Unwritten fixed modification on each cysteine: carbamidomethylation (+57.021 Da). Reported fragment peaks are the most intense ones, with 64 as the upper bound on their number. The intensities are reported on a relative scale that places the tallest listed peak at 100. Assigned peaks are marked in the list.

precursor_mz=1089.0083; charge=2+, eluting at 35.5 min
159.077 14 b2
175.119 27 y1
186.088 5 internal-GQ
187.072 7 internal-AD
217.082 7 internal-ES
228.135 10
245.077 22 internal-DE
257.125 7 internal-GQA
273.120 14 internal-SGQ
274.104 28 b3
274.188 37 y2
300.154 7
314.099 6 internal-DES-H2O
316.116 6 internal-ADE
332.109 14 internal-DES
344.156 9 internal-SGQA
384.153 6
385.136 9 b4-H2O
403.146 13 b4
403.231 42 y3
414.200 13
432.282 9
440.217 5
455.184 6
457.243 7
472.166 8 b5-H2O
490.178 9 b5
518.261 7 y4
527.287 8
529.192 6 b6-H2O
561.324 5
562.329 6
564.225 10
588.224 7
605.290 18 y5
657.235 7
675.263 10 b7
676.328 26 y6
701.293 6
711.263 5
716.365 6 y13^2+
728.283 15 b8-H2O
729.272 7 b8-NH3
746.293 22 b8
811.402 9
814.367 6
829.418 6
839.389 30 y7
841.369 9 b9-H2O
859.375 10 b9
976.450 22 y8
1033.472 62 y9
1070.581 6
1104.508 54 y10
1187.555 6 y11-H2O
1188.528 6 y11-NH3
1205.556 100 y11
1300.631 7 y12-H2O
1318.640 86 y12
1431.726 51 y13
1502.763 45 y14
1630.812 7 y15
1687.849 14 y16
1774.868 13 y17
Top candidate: SADESGQALLTAGHYASDEVR (confident, 99%)
Modified residues: none
Formula: C90H141N27O36
Calculated mass: 2176.0033 Da
Precursor mass error: -0.6 ppm
Share of listed intensity explained: 86%
Backbone bonds with an ion: 19 of 20
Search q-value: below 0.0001
Protein: Spectrin alpha, non-erythrocytic 1 (SPTAN1, A0ABI8AFI9)
Residues: 419-439
Protein's organism: Felis catus
Neutral mass: 2176.002 Da
Residues the ladder does not order: S1-A2

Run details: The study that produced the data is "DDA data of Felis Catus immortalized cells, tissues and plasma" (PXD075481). In terms of species, the sample is from Felis catus. Sample conditions: material: brain tissue; health: healthy. Digestion of the proteins employed trypsin. The fragmentation method was HCD, and the measurements were made on Q Exactive HF.